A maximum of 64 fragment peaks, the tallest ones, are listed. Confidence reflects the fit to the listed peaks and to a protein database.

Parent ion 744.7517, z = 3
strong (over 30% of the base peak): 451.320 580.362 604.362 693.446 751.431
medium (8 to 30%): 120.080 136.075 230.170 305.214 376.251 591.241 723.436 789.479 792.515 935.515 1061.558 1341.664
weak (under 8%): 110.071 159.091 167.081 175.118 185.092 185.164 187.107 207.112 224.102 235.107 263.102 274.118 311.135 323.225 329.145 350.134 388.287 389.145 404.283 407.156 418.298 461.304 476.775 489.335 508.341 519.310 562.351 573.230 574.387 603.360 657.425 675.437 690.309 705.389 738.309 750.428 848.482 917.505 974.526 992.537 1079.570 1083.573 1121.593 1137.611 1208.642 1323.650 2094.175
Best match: (tmtpro)-ALDFPSGSFDVVLEK(tmtpro)
Estimated confidence: firm, 99%
Molecular formula: C91[13C]14H164N18[15N]4O30
Calculated monoisotopic mass: 2231.2335 Da
Precursor mass error: -0.1 ppm
Share of listed intensity explained: 77%
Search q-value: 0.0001
Residues whose order the peaks leave open: F9-D10
What each peak is:
F immonium 120.08
internal-PS-H2O 167.08
internal-PS 185.09
internal-SF-CO 207.11
internal-SF 235.11
internal-DF 263.10
cleaved tag 305.21
internal-PSGS 329.15
internal-SFD 350.13
b1 376.25
internal-GSFD 407.16
y1 451.32
b2 489.34
y2-H2O 562.35
y2 580.36
internal-PSGSFD 591.24
b3 604.36
y3-H2O 675.44
y3 693.45
a4 723.44
b4 751.43
y4 792.52
b5 848.48
b6-H2O 917.51
b6 935.52
b7-H2O 974.53
b7 992.54
b8-H2O 1061.56
b8 1079.57
b10-H2O 1323.65
b10 1341.66

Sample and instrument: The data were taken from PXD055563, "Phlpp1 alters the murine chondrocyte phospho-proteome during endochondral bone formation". Derived from Mus musculus. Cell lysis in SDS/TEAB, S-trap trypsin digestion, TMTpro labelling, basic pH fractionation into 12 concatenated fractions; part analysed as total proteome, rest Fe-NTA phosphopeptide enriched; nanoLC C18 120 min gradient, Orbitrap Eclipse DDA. Recorded for this sample: material: chondrocytes; extract: total protein (unenriched); fraction: 07. Cleaved with trypsin.